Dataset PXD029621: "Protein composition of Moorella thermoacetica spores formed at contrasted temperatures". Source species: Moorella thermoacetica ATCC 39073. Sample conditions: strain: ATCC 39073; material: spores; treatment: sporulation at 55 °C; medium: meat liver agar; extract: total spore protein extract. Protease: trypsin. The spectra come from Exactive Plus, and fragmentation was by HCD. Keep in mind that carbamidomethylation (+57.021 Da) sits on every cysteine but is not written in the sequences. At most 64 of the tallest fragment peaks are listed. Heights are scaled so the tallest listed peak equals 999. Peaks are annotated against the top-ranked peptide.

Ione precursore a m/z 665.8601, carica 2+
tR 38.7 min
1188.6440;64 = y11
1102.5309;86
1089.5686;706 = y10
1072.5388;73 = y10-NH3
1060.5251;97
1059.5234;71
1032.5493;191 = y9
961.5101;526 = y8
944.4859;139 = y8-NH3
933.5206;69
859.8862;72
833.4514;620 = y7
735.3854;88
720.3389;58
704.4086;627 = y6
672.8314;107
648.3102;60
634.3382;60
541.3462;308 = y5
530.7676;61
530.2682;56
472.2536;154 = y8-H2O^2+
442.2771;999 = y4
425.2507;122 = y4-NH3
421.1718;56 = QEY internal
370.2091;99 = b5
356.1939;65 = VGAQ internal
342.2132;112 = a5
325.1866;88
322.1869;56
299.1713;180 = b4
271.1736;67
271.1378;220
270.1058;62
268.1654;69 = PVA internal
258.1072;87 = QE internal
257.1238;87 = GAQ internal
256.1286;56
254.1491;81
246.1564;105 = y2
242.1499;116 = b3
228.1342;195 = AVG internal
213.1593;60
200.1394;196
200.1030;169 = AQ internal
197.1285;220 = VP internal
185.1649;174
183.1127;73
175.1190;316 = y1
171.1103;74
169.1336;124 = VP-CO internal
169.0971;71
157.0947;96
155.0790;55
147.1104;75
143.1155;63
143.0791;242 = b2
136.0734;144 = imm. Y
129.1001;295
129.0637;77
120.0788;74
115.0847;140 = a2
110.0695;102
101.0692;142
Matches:
* AAVGAQEYVPVAR (0.99)
Mods: none; Mass error: +1.2 ppm; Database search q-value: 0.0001; Observed mass: 1329.706 Da; Residues whose order the peaks leave open: P10-V11